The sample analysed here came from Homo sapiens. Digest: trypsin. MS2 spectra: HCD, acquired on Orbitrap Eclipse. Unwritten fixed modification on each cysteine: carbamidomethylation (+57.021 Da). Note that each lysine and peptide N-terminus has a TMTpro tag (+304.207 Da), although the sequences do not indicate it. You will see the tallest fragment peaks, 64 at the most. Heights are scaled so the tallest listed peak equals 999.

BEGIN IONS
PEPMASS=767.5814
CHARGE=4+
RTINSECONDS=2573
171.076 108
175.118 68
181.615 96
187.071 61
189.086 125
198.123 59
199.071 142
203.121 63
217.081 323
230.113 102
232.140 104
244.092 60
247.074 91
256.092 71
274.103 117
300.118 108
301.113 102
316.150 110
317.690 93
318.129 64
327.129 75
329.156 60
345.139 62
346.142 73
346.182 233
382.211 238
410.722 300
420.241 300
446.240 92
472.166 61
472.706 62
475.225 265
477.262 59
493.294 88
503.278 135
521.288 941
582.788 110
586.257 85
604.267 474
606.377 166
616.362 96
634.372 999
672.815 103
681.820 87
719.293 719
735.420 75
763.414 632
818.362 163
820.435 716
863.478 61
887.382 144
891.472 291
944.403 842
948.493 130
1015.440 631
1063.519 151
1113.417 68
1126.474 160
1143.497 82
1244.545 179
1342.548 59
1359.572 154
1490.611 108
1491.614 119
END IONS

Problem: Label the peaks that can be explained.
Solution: y(1) at 175.118; y(2) at 232.140; y(3) at 346.182; y(4) at 475.225; y(5) at 604.267; y(6) at 719.293; y(7) at 818.362; y(10) at 1113.417; b(1) at 420.241; b(2) at 521.288; b(3) at 634.372; b(4) at 763.414; b(5) at 820.435; b(6) at 891.472; b(7) at 948.493; b(8) at 1063.519; y(3)-NH3 at 329.156; y(5)-H2O at 586.257; y(8)-H3PO4 at 887.382; y(9)-H3PO4 at 944.403; y(9)-H3PO4 2+ at 472.706; y(10)-H3PO4 at 1015.440; y(11)-H3PO4 at 1143.497; y(12)-H3PO4 at 1244.545; y(13)-H3PO4 at 1359.572; y(14)-H3PO4 at 1490.611; b(2)-H2O at 503.278; b(3)-H2O at 616.362; a(2) at 493.294; a(3) at 606.377; a(4) at 735.420; a(6) at 863.478; int(TS-H2O) at 171.076; int(EG) at 187.071; int(TS) at 189.086; int(DT-H2O) at 199.071; int(DT) at 217.081; int(TQ) at 230.113; int(EN) at 244.092; int(MD) at 247.074; int(GDT-H2O) at 256.092; int(GDT) at 274.103; int(TSE-H2O) at 300.118; int(ENG) at 301.113; int(SEV) at 316.150; int(TSE) at 318.129; int(DTQ-H2O) at 327.129; int(DTQ) at 345.139; int(VMD) at 346.142; y(14)-H3PO4 13C at 1491.614

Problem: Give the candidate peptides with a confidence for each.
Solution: DTLEGAGDTSEVMDTQAGS[+79.9663]VDEENGR - confident, 99%

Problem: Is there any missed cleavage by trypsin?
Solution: There are none.

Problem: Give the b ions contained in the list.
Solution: b1, b2, b3, b4, b5, b6, b7 and b8.